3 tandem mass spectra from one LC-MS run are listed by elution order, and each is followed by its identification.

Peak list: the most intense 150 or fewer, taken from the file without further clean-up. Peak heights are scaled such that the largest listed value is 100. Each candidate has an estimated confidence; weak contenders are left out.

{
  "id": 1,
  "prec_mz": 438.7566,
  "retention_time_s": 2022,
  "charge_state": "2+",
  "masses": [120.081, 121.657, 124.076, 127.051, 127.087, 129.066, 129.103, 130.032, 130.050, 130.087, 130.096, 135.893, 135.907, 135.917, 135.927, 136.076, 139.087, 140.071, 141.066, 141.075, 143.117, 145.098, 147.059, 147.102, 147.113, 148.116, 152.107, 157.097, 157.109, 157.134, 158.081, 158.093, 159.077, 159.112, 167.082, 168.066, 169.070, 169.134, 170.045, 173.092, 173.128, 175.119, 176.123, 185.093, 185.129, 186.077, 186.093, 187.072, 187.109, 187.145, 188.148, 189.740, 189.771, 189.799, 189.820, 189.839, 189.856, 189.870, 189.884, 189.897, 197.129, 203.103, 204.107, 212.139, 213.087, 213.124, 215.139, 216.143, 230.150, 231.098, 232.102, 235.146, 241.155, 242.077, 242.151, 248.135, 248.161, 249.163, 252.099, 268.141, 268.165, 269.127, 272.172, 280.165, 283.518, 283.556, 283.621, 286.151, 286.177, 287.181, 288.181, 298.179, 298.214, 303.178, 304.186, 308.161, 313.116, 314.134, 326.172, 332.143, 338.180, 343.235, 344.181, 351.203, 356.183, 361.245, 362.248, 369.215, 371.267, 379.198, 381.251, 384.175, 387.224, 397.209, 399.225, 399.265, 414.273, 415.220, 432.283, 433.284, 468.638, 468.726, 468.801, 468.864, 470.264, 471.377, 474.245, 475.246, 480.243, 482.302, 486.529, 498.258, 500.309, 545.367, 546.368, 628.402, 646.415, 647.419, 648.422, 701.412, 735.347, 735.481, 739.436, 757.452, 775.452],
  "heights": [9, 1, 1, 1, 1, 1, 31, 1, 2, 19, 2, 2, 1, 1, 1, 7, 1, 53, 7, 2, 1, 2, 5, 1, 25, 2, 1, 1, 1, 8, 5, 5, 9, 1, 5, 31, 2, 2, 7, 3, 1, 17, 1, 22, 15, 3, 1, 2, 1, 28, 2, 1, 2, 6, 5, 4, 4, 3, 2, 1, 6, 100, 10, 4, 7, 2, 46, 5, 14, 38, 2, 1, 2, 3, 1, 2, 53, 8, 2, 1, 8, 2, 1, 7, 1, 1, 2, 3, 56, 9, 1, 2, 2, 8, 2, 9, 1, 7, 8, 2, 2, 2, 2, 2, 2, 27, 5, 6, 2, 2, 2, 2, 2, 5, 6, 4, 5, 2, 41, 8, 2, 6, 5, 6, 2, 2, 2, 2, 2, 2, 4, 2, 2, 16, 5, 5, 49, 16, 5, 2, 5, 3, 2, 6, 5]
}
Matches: {"TETLALTK": "very strong, 99%"}
Precursor mass error: +2.6 ppm; Intensity explained: 64%; Species: Homo sapiens
Ion assignments: y(1) = 147.113; y(2) = 248.161; y(3) = 361.245; y(4) = 432.283; y(5) = 545.367; y(6) = 646.415; y(7) = 775.452; b(2) = 231.098; b(3) = 332.143; y(1)-H2O = 129.103; y(1)-NH3 = 130.087; y(2)-H2O = 230.150; y(3)-H2O = 343.235; y(4)-H2O = 414.273; y(6)-H2O = 628.402; y(7)-H2O = 757.452; b(2)-H2O = 213.087; b(3)-H2O = 314.134; b(5)-H2O = 498.258; a(2) = 203.103; int LA-CO = 157.134; int LA = 185.129; int TL-CO = 187.145; int TL-H2O = 197.129; int TL = 215.139; int TLA-H2O = 268.165; int TLA = 286.177; int LAL = 298.214; int ETL-H2O = 326.172; int ETL = 344.181; int ETLA = 415.220; y(1) 13C = 148.116; int TL-CO 13C = 188.148; a(2) 13C = 204.107; int TL 13C = 216.143; b(2) 13C = 232.102; y(2) 13C = 249.163; int TLA 13C = 287.181; y(3) 13C = 362.248; y(4) 13C = 433.284; y(5) 13C = 546.368; y(6) 13C = 647.419; y(6) 13C2 = 648.422

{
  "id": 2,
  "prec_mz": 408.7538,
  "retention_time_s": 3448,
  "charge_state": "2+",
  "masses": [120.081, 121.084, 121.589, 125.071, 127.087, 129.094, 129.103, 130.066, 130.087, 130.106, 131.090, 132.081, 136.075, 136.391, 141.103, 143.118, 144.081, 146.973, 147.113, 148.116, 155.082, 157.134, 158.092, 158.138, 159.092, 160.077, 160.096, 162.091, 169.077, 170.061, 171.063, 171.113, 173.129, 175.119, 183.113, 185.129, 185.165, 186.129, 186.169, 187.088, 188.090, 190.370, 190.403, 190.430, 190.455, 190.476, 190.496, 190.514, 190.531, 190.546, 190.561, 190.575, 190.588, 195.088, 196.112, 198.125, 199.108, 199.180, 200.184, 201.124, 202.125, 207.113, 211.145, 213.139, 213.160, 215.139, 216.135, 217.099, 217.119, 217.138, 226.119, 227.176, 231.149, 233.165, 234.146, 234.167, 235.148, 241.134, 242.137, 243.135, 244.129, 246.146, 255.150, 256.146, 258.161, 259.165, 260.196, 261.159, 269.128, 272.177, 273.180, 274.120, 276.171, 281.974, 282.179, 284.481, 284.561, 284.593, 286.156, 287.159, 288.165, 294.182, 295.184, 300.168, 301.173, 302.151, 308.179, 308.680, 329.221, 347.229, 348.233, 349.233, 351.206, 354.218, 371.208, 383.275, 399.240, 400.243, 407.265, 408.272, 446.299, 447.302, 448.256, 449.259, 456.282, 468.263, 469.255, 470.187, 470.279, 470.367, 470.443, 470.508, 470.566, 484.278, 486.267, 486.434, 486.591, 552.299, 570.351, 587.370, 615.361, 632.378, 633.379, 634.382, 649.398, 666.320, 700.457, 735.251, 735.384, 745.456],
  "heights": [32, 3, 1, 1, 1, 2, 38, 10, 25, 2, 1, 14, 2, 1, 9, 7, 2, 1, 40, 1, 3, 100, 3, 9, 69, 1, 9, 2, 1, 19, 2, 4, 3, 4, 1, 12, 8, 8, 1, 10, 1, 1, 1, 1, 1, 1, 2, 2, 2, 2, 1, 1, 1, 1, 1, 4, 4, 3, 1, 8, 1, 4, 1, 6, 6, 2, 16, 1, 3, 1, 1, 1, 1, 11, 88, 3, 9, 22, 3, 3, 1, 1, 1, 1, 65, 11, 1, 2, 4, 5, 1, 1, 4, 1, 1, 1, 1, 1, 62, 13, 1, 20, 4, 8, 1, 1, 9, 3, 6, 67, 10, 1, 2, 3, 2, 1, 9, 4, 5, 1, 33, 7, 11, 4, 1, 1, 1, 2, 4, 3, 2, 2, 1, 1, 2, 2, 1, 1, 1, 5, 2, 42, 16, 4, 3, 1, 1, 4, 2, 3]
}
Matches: {"ALWVISK": "very strong, 99%"}
Precursor mass error: +3.1 ppm; Intensity explained: 70%; Species: Homo sapiens
Ion assignments: y(1) = 147.113; y(2) = 234.146; y(3) = 347.229; y(4) = 446.299; y(5) = 632.378; y(6) = 745.456; b(2) = 185.129; b(3) = 371.208; b(4) = 470.279; y(1)-H2O = 129.103; y(1)-NH3 = 130.087; y(2)-H2O = 216.135; y(2)-NH3 = 217.119; y(3)-H2O = 329.221; y(4)-NH3^2+ = 215.139; y(5)-NH3^2+ = 308.179; a(2) = 157.134; int IS-CO = 173.129; int IS-H2O = 183.113; int VI-CO = 185.165; int IS = 201.124; int VI = 213.160; int WV-CO = 258.161; int WV = 286.156; int LWV = 399.240; imm(W) = 159.092; y(1)-H2O 13C = 130.106; y(1)-NH3 13C = 131.090; y(1) 13C = 148.116; a(2) 13C = 158.138; imm(W) 13C = 160.096; int VI-CO 13C = 186.169; int IS 13C = 202.125; y(2)-H2O 13C = 217.138; y(2) 13C = 235.148; int WV-CO 13C = 259.165; int WV 13C = 287.159; int WV 13C2 = 288.165; y(5)-NH3^2+ 13C = 308.680; y(3) 13C = 348.233; y(3) 13C2 = 349.233; int LWV 13C = 400.243; y(4) 13C = 447.302; y(5) 13C = 633.379; y(5) 13C2 = 634.382

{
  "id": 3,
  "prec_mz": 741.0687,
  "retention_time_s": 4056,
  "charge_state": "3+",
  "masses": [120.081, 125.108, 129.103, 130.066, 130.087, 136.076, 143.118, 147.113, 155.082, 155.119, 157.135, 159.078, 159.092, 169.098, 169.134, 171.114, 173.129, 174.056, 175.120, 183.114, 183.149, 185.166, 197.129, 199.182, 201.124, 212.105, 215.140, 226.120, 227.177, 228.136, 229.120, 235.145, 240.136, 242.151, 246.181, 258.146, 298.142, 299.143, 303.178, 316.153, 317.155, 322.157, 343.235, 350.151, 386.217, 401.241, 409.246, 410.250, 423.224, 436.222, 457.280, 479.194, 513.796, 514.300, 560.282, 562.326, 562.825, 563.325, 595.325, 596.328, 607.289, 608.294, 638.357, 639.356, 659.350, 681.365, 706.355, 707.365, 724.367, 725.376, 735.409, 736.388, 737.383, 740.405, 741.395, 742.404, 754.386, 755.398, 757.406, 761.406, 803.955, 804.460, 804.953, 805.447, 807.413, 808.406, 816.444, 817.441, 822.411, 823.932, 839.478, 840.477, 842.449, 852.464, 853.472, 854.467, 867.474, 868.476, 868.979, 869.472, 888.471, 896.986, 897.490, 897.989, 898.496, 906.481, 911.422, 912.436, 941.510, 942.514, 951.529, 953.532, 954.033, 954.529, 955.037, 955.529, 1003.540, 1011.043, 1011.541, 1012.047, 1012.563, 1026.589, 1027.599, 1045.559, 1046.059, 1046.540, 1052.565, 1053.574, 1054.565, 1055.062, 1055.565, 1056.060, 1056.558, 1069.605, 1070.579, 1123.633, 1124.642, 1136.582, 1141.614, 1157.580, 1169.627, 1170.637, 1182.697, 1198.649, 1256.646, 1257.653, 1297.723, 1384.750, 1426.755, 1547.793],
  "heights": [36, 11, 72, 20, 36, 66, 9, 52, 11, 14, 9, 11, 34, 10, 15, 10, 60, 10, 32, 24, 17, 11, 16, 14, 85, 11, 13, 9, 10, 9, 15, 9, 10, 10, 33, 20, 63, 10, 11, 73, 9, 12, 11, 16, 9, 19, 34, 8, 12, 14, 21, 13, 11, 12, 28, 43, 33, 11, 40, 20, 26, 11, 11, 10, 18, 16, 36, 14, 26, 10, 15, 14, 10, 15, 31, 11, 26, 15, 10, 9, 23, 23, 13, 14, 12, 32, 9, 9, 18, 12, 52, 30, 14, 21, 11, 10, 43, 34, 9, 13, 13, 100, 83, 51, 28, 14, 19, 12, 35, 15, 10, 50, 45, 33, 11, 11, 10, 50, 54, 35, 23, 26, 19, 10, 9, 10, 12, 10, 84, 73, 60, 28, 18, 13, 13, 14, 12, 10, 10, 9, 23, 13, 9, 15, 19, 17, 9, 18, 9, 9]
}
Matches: {"LSDIGEGIREVTVKEWYVK": "very strong, 99%"}
Precursor mass error: +2.4 ppm; Intensity explained: 57%; Species: Homo sapiens
Ion assignments: y(1) = 147.113; y(2) = 246.181; y(3) = 409.246; y(4) = 595.325; y(5) = 724.367; y(6) = 852.464; y(7) = 951.529; y(13)^2+ = 803.955; y(15)^2+ = 896.986; y(16)^2+ = 953.532; y(17)^2+ = 1011.043; y(18)^2+ = 1054.565; b(2) = 201.124; b(3) = 316.153; b(9) = 941.510; b(11) = 1169.627; y(1)-H2O = 129.103; y(1)-NH3 = 130.087; y(5)-H2O = 706.355; y(15)-NH3^2+ = 888.471; y(18)-H2O^2+ = 1045.559; b(2)-H2O = 183.114; b(3)-H2O = 298.142; a(2) = 173.129; int IG-CO = 143.118; int IG = 171.114; int DI = 229.120; int KE-H2O = 240.136; int KE = 258.146; int WY-CO = 322.157; int WY = 350.151; int EWY = 479.194; int KEWY = 607.289; imm(Y) = 136.076; imm(W) = 159.092; b(3)-H2O 13C = 299.143; b(3) 13C = 317.155; y(3) 13C = 410.250; y(4) 13C = 596.328; int KEWY 13C = 608.294; y(5)-H2O 13C = 707.365; y(5) 13C = 725.376; y(13)^2+ 13C = 804.460; y(6) 13C = 853.472; y(15)^2+ 13C = 897.490; y(15)^2+ 13C2 = 897.989; y(15)^2+ 13C3 = 898.496; b(9) 13C = 942.514; y(16)^2+ 13C = 954.033; y(16)^2+ 13C2 = 954.529; y(16)^2+ 13C3 = 955.037; y(17)^2+ 13C = 1011.541; y(17)^2+ 13C2 = 1012.047; y(18)-H2O^2+ 13C = 1046.059; y(18)^2+ 13C = 1055.062; y(18)^2+ 13C2 = 1055.565; y(18)^2+ 13C3 = 1056.060; b(11) 13C = 1170.637

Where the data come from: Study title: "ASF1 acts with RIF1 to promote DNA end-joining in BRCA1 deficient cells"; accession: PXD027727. The analysed material came from Homo sapiens. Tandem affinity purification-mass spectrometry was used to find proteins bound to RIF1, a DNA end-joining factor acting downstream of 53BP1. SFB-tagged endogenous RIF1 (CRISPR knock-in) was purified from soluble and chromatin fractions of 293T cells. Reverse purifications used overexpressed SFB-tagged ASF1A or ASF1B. Streptavidin then S-protein tandem affinity purification from NETN lysates; SDS-PAGE, Coomassie bands excised, in-gel trypsin digestion; nano RP-HPLC 5-35% acetonitrile gradient; Q Exactive HF positive mode DDA; Mascot search. Sample details: strain: HEK293T; material: cells; genotype: SFB tag knock-in at endogenous RIF1 N-terminus; treatment: bait: SFB-RIF1; extract: soluble fraction, tandem affinity purification. Digested with trypsin. Mass spectrometer Q Exactive HF, fragmentation HCD.